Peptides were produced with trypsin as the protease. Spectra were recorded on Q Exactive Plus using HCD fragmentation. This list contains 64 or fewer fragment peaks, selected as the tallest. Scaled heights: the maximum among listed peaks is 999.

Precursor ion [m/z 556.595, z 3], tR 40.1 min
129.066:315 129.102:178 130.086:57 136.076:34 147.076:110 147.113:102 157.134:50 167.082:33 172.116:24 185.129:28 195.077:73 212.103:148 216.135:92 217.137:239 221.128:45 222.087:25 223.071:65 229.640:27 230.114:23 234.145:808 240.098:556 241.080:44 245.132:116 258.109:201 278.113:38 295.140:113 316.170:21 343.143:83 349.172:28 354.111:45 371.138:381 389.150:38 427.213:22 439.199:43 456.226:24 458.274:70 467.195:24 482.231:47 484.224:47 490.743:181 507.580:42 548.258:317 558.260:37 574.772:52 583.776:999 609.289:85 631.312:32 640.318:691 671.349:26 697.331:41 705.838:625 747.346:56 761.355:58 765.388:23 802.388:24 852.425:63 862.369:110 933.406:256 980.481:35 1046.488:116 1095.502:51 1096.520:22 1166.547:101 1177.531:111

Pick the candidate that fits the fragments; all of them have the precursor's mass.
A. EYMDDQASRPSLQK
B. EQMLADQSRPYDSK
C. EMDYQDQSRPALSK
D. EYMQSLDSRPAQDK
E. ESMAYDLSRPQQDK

(B)
How many b and y ions does each candidate match? 1 for A, 16 for B, 2 for C, 1 for D and 1 for E.

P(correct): 0.99
What each peak is: 583.776 [y(10)(2+)]; 234.145 [y(2)]; 640.318 [y(11)(2+)]; 705.838 [y(12)(2+)]; 240.098 [b(2)-H2O]; 371.138 [b(3)-H2O]; 548.258 [y(9)(2+)]; 217.137 [int. ML-CO]; 258.109 [b(2)]; 490.743 [y(8)(2+)]; 129.102 [y(1)-H2O]; 245.132 [int. ML]; 147.113 [y(1)]; 1166.547 [y(10)]; 216.135 [y(2)-H2O]; 609.289 [y(5)]; 852.425 [y(7)]; 761.355 [y(13)-NH3(2+)]; 130.086 [y(1)-NH3]; 574.772 [y(10)-H2O(2+)]; 1095.502 [y(9)]; 157.134 [int. LA-CO]; 484.224 [b(4)-H2O]; 482.231 [y(8)-NH3(2+)]; 241.080 [b(2)-NH3]; 697.331 [y(12)-NH3(2+)]; 389.150 [b(3)]; 980.481 [y(8)]; 136.076 [Y immonium]; 631.312 [y(11)-H2O(2+)]; 349.172 [y(3)]; 185.129 [int. LA]; 230.114 [a(2)]; 765.388 [y(6)]; 427.213 [y(11)(3+)]; 316.170 [int. MLA]